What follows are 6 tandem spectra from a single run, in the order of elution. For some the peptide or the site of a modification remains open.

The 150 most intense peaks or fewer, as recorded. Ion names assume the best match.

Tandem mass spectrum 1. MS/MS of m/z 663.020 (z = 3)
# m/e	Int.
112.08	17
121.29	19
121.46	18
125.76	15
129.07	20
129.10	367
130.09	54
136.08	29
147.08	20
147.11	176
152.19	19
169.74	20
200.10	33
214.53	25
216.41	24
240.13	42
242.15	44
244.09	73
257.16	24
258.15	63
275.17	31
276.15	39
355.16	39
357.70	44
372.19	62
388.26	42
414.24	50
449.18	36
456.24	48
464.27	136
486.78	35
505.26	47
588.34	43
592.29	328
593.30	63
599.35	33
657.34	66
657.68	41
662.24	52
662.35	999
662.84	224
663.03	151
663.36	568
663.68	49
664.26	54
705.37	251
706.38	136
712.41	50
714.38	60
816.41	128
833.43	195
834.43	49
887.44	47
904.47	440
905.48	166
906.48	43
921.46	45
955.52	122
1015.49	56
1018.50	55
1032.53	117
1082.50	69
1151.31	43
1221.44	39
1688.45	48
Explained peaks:
- 904.47: y8
- 129.10: y1-H2O
- 592.29: y5
- 705.37: y6
- 833.43: y7
- 147.11: y1
- 905.48: y8 isotope
- 706.38: y6 isotope
- 816.41: y7-NH3
- 1032.53: y9
- 244.09: internal-DQ
- 657.34: p-NH3+++
- 258.15: y2-H2O
- 593.30: y5 isotope
- 1015.49: y9-NH3
- 130.09: y1-NH3
- 834.43: y7 isotope
- 456.24: internal-VDQL
- 505.26: y4
- 887.44: y8-NH3
- 242.15: internal-QL
- 906.48: y8 2nd isotope
- 657.68: p-NH3+++ isotope
- 276.15: y2
- 200.10: internal-QA
Sequence: (ac)-MGIRVDQLQAQLSTQEK [0.90]

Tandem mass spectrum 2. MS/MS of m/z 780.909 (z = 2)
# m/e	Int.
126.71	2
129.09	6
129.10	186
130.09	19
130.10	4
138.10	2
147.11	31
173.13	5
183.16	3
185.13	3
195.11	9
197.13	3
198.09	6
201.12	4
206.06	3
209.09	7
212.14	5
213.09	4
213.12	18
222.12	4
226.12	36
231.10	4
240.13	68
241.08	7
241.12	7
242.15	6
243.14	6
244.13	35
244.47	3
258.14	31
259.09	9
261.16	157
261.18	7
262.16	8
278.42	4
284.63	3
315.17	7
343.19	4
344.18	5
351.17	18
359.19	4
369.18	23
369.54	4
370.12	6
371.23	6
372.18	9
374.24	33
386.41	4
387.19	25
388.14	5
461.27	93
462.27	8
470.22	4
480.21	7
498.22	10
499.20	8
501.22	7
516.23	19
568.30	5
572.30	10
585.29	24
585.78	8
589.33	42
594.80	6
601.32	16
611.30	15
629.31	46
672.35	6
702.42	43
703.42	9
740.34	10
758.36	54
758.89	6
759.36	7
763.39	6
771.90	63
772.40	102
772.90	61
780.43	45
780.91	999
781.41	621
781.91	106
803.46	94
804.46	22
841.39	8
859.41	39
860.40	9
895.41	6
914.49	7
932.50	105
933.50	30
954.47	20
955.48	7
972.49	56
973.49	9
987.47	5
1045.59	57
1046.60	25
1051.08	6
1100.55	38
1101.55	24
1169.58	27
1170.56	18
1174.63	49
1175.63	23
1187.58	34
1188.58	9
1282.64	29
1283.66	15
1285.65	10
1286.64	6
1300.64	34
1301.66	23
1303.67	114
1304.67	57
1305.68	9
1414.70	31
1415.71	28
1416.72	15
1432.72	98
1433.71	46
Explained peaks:
- 780.91: p++
- 781.41: p++ isotope
- 129.10: y1-H2O
- 261.16: y2
- 1303.67: y11
- 781.91: p++ 2nd isotope
- 932.50: y8
- 772.40: p-NH3++
- 1432.72: y12
- 803.46: y7
- 461.27: y4
- 240.13: b2-H2O
- 771.90: p-H2O++
- 772.90: p-NH3++ isotope
- 1304.67: y11 isotope
- 1045.59: y9
- 972.49: b8
- 758.36: b6
- 1174.63: y10
- 629.31: b5
- 702.42: y6
- 589.33: y5
- 859.41: b7
- 1100.55: b9
- 244.13: y2-NH3
- 1187.58: b10
- 374.24: y3
- 147.11: y1
- 1414.70: b12
- 258.14: b2
- 933.50: y8 isotope
- 1282.64: b11-H2O
- 1415.71: b12 isotope
- 1169.58: b10-H2O
- 1046.60: y9 isotope
- 387.19: b3
- 1101.55: b9 isotope
- 585.29: b10-H2O++
- 369.18: b3-H2O
- 1175.63: y10 isotope
- 804.46: y7 isotope
- 954.47: b8-H2O
- 516.23: b4
- 130.09: y1-NH3
- 1170.56: b10-NH3
- 601.32: a5
- 611.30: b5-H2O
- 1416.72: b12 2nd isotope
- 740.34: b6-H2O
- 572.30: y5-NH3
- 498.22: b4-H2O
- 1285.65: y11-H2O
- 973.49: b8 isotope
- 703.42: y6 isotope
- 259.09: internal-Q(deam)E
- 1188.58: b10 isotope
- 1305.68: y11 2nd isotope
- 372.18: internal-EEL
- 262.16: y2 isotope
- 499.20: b4-NH3
- 462.27: y4 isotope
- 841.39: b7-H2O
- 585.78: b10-NH3++
- 315.17: internal-SIN
- 241.12: b2-NH3
- 501.22: internal-Q(deam)EEL
- 955.48: b8-H2O isotope
- 759.36: b6 isotope
- 914.49: y8-H2O
- 241.08: internal-Q(deam)E-H2O
- 243.14: y2-H2O
- 242.15: internal-LQ
- 173.13: internal-SI-CO
- 343.19: y6-NH3++
- 201.12: internal-SI
- 359.19: a3
- 231.10: internal-ET
- 130.10: y1-H2O isotope
- 213.09: internal-ET-H2O
Sequence: KQ(deam)EELETLQSINK [0.99]

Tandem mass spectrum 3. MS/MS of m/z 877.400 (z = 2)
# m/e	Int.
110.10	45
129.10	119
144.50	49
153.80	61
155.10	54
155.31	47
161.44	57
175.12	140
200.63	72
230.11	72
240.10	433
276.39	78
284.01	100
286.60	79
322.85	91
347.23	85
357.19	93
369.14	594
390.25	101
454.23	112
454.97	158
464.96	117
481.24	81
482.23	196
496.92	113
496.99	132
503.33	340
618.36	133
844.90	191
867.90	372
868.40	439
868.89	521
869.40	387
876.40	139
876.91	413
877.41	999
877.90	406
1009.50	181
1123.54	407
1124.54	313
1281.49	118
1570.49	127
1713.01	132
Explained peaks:
- 877.41: p++
- 369.14: b3-H2O
- 868.89: p-NH3++
- 240.10: b2-H2O
- 1123.54: y9
- 869.40: p-NH3++ isotope
- 503.33: y4
- 1124.54: y9 isotope
- 482.23: b4-H2O
- 175.12: y1
- 618.36: y5
- 390.25: y3
- 230.11: a2
Sequence: Q(deam)QELMDENFDLSKR [0.30]; QQELMDENFDLSKR isolated at M+1 [0.25]; QQELMDEN(deam)FDLSKR [0.20]; QQ(deam)ELMDENFDLSKR [0.15]

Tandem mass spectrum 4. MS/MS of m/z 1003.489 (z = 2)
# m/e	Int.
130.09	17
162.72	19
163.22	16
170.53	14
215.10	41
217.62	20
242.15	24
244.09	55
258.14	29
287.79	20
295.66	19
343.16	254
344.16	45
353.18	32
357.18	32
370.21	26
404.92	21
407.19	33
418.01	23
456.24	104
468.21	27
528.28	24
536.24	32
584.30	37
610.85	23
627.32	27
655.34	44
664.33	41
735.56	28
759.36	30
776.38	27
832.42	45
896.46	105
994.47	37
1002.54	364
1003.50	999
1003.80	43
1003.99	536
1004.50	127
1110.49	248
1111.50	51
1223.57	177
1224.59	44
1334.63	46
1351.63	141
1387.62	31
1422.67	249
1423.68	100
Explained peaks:
- 343.16: b3
- 1422.67: y12
- 1110.49: y9
- 1223.57: y10
- 1351.63: y11
- 896.46: y15++
- 456.24: b4
- 244.09: internal-DQ
- 1111.50: y9 isotope
- 1334.63: y11-NH3
- 832.42: y14++
- 344.16: b3 isotope
- 655.34: b6
- 664.33: y5
- 215.10: b2
- 584.30: b5
- 994.47: p-H2O++
- 407.19: y3
- 357.18: internal-DQL
- 536.24: y4
- 258.14: y2-H2O
- 242.15: internal-QL
- 130.09: y1-NH3
Sequence: VDQLQAQLSTQ(deam)EKEMEK [0.99]

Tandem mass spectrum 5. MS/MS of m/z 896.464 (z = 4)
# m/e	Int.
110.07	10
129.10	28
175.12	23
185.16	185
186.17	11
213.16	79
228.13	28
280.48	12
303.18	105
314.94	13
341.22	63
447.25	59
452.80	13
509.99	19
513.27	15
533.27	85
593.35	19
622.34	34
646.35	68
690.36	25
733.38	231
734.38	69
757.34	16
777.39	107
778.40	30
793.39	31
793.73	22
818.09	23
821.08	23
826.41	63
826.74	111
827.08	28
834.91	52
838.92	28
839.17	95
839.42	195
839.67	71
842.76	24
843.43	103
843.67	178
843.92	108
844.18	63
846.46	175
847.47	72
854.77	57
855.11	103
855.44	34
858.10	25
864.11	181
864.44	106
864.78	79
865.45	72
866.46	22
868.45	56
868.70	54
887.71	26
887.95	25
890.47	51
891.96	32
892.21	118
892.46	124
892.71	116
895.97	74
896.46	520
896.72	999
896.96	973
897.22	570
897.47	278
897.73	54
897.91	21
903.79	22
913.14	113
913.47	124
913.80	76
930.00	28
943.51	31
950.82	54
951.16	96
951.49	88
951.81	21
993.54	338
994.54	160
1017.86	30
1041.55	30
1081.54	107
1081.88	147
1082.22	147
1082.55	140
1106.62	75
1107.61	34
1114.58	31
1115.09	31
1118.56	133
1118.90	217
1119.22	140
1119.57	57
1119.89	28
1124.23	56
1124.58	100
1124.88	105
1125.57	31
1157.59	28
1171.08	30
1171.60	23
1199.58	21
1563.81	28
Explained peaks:
- 896.72: p++++ isotope
- 896.96: p++++ 2nd isotope
- 897.22: p++++ 3rd isotope
- 896.46: p++++
- 993.54: y8
- 733.38: y6
- 185.16: a2
- 864.11: b22+++
- 843.67: y28++++ isotope
- 846.46: y7
- 994.54: y8 isotope
- 1082.22: y27+++ 2nd isotope
- 1081.88: y27+++ isotope
- 1082.55: y27+++ 3rd isotope
- 892.46: p-NH3++++ isotope
- 913.47: b23+++ isotope
- 892.21: p-NH3++++
- 892.71: p-NH3++++ 2nd isotope
- 913.14: b23+++
- 843.92: y28++++ 2nd isotope
- 1081.54: y27+++
- 864.44: b22+++ isotope
- 303.18: y2
- 843.43: y28++++
- 951.16: b24+++ isotope
- 951.49: b24+++ 2nd isotope
- 533.27: y4
- 864.78: b22+++ 2nd isotope
- 213.16: b2
- 913.80: b23+++ 2nd isotope
- 1106.62: y9
- 847.47: y7 isotope
- 734.38: y6 isotope
- 646.35: y5
- 826.41: b21+++
- 341.22: b3
- 1124.23: y28+++
- 950.82: b24+++
- 622.34: y10++
- 891.96: p-H2O++++
- 1115.09: y18++ isotope
- 1114.58: y18++
- 1041.55: y17-NH3++
- 228.13: internal-VQ
- 175.12: y1
- 513.27: b5
- 186.17: a2 isotope
- 110.07: immonium H
Sequence: LVQGDQDKTEQLEQLKKENDHLFLSLTEQR [0.90]

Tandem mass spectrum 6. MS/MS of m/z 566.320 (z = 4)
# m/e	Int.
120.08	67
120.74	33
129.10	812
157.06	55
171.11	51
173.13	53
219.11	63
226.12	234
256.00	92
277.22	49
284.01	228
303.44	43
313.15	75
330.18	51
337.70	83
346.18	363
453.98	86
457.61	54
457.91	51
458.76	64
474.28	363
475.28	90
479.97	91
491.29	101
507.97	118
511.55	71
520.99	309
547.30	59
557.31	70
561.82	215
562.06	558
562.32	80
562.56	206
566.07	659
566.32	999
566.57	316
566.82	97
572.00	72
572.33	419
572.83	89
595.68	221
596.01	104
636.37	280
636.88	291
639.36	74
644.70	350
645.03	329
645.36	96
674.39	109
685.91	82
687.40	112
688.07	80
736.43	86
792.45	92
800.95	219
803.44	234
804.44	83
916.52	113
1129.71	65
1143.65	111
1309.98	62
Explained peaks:
- 566.32: p++++ isotope
- 566.07: p++++
- 562.06: p-NH3++++ isotope
- 572.33: y10++
- 346.18: y3
- 474.28: y4
- 644.70: y17+++
- 645.03: y17+++ isotope
- 566.57: p++++ 2nd isotope
- 636.88: y11++ isotope
- 636.37: y11++
- 803.44: y7
- 595.68: y16+++
- 800.95: y14++
- 561.82: p-NH3++++
- 562.56: p-NH3++++ 3rd isotope
- 916.52: y8
- 687.40: y18+++
- 1143.65: y10
- 674.39: y6
- 596.01: y16+++ isotope
- 491.29: y13+++
- 566.82: p++++ 3rd isotope
- 475.28: y4 isotope
- 572.83: y10++ isotope
- 736.43: y13++
- 337.70: y6++
- 804.44: y7 isotope
- 685.91: y12++
- 562.32: p-NH3++++ 2nd isotope
- 313.15: b3-NH3
- 639.36: b17+++
- 572.00: y15+++
- 120.08: immonium F
- 458.76: y8++
- 219.11: internal-FA
- 457.61: y12+++
- 330.18: b3
Sequence: SNKFAIETVKNLLESLKGNR isolated at M+1 [0.90]

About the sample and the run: Taxon: Homo sapiens. Proteins were cut into peptides with trypsin. The spectra were recorded with HCD fragmentation.